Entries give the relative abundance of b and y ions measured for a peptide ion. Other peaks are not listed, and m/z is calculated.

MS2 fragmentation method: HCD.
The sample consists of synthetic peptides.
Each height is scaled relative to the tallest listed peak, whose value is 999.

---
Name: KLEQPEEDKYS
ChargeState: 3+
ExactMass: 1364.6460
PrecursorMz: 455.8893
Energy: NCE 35
peak_mz: [106.050, 199.108, 242.186, 250.147, 269.113, 371.229, 397.208, 434.190, 499.287, 512.235, 596.340, 619.283, 630.809, 641.278, 725.383, 770.320, 867.373]
rel_int: [340, 380, 300, 60, 180, 420, 240, 480, 999, 280, 80, 60, 20, 360, 60, 80, 40]
label: ["y(1)", "y(3)^2", "b(2)", "b(4)^2", "y(2)", "b(3)", "y(3)", "y(7)^2", "b(4)", "y(4)", "b(5)", "y(10)^2", "b(10)^2", "y(5)", "b(6)", "y(6)", "y(7)"]

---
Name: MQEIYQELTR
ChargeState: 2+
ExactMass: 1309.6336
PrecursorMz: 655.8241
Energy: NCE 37
peak_mz: [175.119, 260.106, 276.167, 389.149, 389.251, 405.211, 502.233, 518.293, 646.352, 809.415, 922.499, 1051.542, 1179.600]
rel_int: [300, 749, 130, 470, 240, 60, 20, 220, 350, 999, 589, 969, 90]
label: ["y(1)", "b(2)", "y(2)", "b(3)", "y(3)", "y(6)^2", "b(4)", "y(4)", "y(5)", "y(6)", "y(7)", "y(8)", "y(9)"]

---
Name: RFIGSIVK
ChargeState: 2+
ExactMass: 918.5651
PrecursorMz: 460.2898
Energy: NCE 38
peak_mz: [147.113, 246.181, 281.161, 304.177, 417.261, 446.297, 474.282, 503.319, 561.314, 616.403, 674.398, 773.467]
rel_int: [480, 170, 10, 30, 40, 10, 140, 10, 999, 50, 649, 90]
label: ["y(1)", "y(2)", "b(5)^2", "b(2)", "b(3)", "y(4)", "b(4)", "y(5)", "b(5)", "y(6)", "b(6)", "b(7)"]

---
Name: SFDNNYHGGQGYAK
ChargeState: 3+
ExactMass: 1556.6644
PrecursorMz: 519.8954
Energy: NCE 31
peak_mz: [147.113, 218.150, 235.108, 350.135, 409.201, 438.235, 490.733, 547.754, 604.776, 623.315, 662.289, 680.336, 735.823, 817.395, 980.458, 1094.501, 1177.466]
rel_int: [210, 170, 150, 30, 90, 70, 70, 80, 230, 60, 999, 290, 110, 220, 50, 30, 50]
label: ["y(1)", "y(2)", "b(2)", "b(3)", "y(8)^2", "y(4)", "y(9)^2", "y(10)^2", "y(11)^2", "y(6)", "y(12)^2", "y(7)", "y(13)^2", "y(8)", "y(9)", "y(10)", "b(11)"]

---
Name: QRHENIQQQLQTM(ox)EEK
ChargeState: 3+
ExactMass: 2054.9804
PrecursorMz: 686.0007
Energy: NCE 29
peak_mz: [147.113, 276.155, 285.167, 333.159, 389.701, 405.198, 422.226, 453.731, 517.760, 551.268, 552.233, 575.774, 581.789, 638.331, 639.803, 653.281, 665.311, 702.361, 752.884, 778.395, 781.340, 894.424, 906.454, 1022.482, 1034.513, 1150.541, 1162.571]
rel_int: [152, 119, 152, 762, 474, 119, 102, 999, 779, 220, 135, 34, 745, 356, 34, 491, 440, 135, 34, 576, 626, 745, 491, 423, 152, 372, 85]
label: ["y(1)", "y(2)", "b(2)", "b(5)^2", "b(6)^2", "y(3)", "b(3)", "b(7)^2", "b(8)^2", "b(4)", "y(4)", "y(9)^2", "b(9)^2", "b(10)^2", "y(10)^2", "y(5)", "b(5)", "b(11)^2", "b(12)^2", "b(6)", "y(6)", "y(7)", "b(7)", "y(8)", "b(8)", "y(9)", "b(9)"]

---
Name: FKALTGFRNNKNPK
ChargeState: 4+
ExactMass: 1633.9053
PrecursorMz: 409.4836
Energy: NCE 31
peak_mz: [147.113, 243.655, 244.166, 276.171, 281.173, 300.677, 347.208, 358.208, 358.865, 392.548, 430.242, 435.749, 453.921, 460.292, 486.303, 496.620, 509.283, 518.290, 537.794, 575.312, 588.318, 600.346, 618.361, 639.359, 644.860, 680.378]
rel_int: [529, 10, 999, 200, 20, 10, 150, 220, 40, 80, 60, 40, 40, 60, 40, 190, 130, 20, 749, 20, 979, 20, 30, 30, 200, 190]
label: ["y(1)", "y(4)^2", "y(2)", "b(2)", "b(5)^2", "y(5)^2", "b(3)", "y(3)", "y(9)^3", "y(10)^3", "y(11)^3", "y(7)^2", "y(12)^3", "b(4)", "y(4)", "y(13)^3", "y(8)^2", "b(9)^2", "y(9)^2", "b(10)^2", "y(10)^2", "y(5)", "b(6)", "b(11)^2", "y(11)^2", "y(12)^2"]

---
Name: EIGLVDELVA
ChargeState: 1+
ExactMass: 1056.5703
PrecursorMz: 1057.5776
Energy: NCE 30
peak_mz: [189.123, 243.134, 300.155, 413.239, 512.308, 627.335, 756.377, 869.461]
rel_int: [143, 528, 999, 728, 528, 899, 771, 257]
label: ["y(2)", "b(2)", "b(3)", "b(4)", "b(5)", "b(6)", "b(7)", "b(8)"]

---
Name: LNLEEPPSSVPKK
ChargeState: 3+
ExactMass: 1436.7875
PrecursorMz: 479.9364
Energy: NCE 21
peak_mz: [147.113, 228.134, 341.218, 371.727, 372.261, 420.253, 470.261, 471.329, 484.774, 549.295, 558.361, 599.304, 605.838, 645.393, 662.859, 696.356, 742.446, 839.499, 968.541, 1097.584]
rel_int: [20, 559, 100, 60, 130, 599, 50, 20, 190, 290, 60, 110, 999, 80, 350, 50, 120, 160, 40, 10]
label: ["y(1)", "b(2)", "b(3)", "y(7)^2", "y(3)", "y(8)^2", "b(4)", "y(4)", "y(9)^2", "y(10)^2", "y(5)", "b(5)", "y(11)^2", "y(6)", "y(12)^2", "b(6)", "y(7)", "y(8)", "y(9)", "y(10)"]

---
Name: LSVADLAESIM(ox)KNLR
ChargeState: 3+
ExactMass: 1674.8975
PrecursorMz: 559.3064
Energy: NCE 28
peak_mz: [175.119, 201.123, 300.192, 371.229, 402.246, 439.250, 486.256, 503.771, 530.341, 539.290, 595.832, 653.345, 677.376, 688.864, 738.398, 781.914, 790.460, 877.492, 1006.535, 1077.572]
rel_int: [10, 340, 40, 40, 20, 30, 20, 30, 10, 150, 140, 450, 20, 999, 969, 809, 10, 30, 20, 20]
label: ["y(1)", "b(2)", "b(3)", "b(4)", "y(3)", "y(7)^2", "b(5)", "y(8)^2", "y(4)", "y(9)^2", "y(10)^2", "y(11)^2", "y(5)", "y(12)^2", "y(13)^2", "y(14)^2", "y(6)", "y(7)", "y(8)", "y(9)"]

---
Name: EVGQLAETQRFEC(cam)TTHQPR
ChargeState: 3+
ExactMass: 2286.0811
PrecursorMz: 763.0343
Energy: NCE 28
peak_mz: [229.118, 272.172, 414.198, 450.211, 527.282, 666.317, 730.347, 739.385, 780.870, 845.392, 880.910, 899.415, 937.452, 1001.482, 1029.992]
rel_int: [113, 57, 57, 38, 38, 57, 57, 38, 207, 415, 999, 75, 811, 113, 980]
label: ["b(2)", "y(2)", "b(4)", "y(7)^2", "b(5)", "y(10)^2", "y(11)^2", "y(6)", "y(12)^2", "y(13)^2", "y(14)^2", "y(7)", "y(15)^2", "y(16)^2", "y(17)^2"]

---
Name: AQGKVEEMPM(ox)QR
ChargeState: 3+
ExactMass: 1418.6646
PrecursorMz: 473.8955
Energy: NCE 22
peak_mz: [200.103, 274.136, 303.178, 339.657, 371.690, 437.210, 450.213, 547.266, 610.792, 613.330, 674.821, 678.306, 742.373, 807.349, 873.413, 936.391, 1035.460]
rel_int: [200, 609, 20, 80, 120, 110, 120, 969, 999, 20, 90, 70, 460, 30, 170, 20, 20]
label: ["b(2)", "y(4)^2", "y(2)", "y(5)^2", "b(7)^2", "b(8)^2", "y(3)", "y(4)", "y(10)^2", "b(6)", "y(11)^2", "y(5)", "b(7)", "y(6)", "b(8)", "y(7)", "y(8)"]

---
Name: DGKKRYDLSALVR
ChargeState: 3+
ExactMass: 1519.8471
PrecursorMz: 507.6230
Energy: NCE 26
peak_mz: [175.119, 274.187, 374.709, 387.271, 432.222, 458.309, 488.764, 532.280, 545.341, 546.812, 567.799, 610.859, 624.341, 658.425, 673.875, 674.907]
rel_int: [235, 59, 176, 176, 999, 294, 470, 176, 529, 235, 118, 823, 176, 411, 118, 118]
label: ["y(1)", "y(2)", "b(6)^2", "y(3)", "b(7)^2", "y(4)", "b(8)^2", "b(9)^2", "y(5)", "y(9)^2", "b(10)^2", "y(10)^2", "b(11)^2", "y(6)", "b(12)^2", "y(11)^2"]

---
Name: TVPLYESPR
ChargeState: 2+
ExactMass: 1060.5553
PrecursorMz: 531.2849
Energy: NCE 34
peak_mz: [175.119, 201.123, 272.172, 359.204, 431.227, 488.246, 651.310, 764.394, 861.446]
rel_int: [30, 140, 40, 150, 450, 180, 999, 410, 709]
label: ["y(1)", "b(2)", "y(2)", "y(3)", "y(7)^2", "y(4)", "y(5)", "y(6)", "y(7)"]

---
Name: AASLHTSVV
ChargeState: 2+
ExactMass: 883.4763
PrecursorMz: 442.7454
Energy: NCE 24
peak_mz: [118.086, 143.081, 217.155, 230.114, 334.672, 371.708, 384.206, 405.234, 407.227, 480.257, 542.293, 581.304, 655.377, 668.336, 742.409, 767.405, 813.446]
rel_int: [999, 420, 140, 40, 90, 30, 80, 20, 30, 80, 70, 70, 50, 440, 649, 709, 100]
label: ["y(1)", "b(2)", "y(2)", "b(3)", "b(7)^2", "y(7)^2", "b(8)^2", "y(4)", "y(8)^2", "b(5)", "y(5)", "b(6)", "y(6)", "b(7)", "y(7)", "b(8)", "y(8)"]